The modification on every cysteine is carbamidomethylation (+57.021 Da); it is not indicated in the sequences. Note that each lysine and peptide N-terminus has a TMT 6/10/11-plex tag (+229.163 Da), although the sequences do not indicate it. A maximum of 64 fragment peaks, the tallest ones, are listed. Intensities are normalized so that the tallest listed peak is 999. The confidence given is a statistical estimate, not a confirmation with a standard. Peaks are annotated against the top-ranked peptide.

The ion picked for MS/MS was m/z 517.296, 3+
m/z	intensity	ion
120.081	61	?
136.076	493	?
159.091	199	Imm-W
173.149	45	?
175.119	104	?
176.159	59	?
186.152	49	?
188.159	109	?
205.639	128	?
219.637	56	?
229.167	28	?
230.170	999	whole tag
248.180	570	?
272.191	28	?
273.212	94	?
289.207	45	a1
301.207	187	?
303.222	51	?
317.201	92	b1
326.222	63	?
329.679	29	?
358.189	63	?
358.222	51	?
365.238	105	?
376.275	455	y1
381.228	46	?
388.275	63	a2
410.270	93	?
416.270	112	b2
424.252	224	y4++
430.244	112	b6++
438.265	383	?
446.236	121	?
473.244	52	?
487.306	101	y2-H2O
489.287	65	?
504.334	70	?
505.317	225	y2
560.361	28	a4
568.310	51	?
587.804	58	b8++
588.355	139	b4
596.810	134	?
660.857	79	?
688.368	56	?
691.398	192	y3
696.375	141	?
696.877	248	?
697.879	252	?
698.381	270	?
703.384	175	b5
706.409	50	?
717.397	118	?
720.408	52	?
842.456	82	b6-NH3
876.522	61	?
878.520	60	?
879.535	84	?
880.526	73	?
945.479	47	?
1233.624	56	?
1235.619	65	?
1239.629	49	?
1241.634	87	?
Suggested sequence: SVTADRWEK [very strong, 99%]
Mods: only the fixed ones | Elemental formula: C63[13C]8H114N16[15N]2O20 | Bond coverage: 7 of 8 | Source protein: Remodeling and spacing factor 1 (RSF1, Q96T23) | Protein's organism: Homo sapiens | Neutral mass: 1548.866 Da

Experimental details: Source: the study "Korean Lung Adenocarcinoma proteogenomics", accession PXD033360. Source species: Homo sapiens. The sample: material: lung tissue; clinical group: never-smoker lung adenocarcinoma without EGFR or ALK alteration; extract: tryptic peptides, high-pH reversed-phase fraction, global proteome; fraction: 19. Enzymatic digestion was performed using trypsin. Measured on Q Exactive (HCD).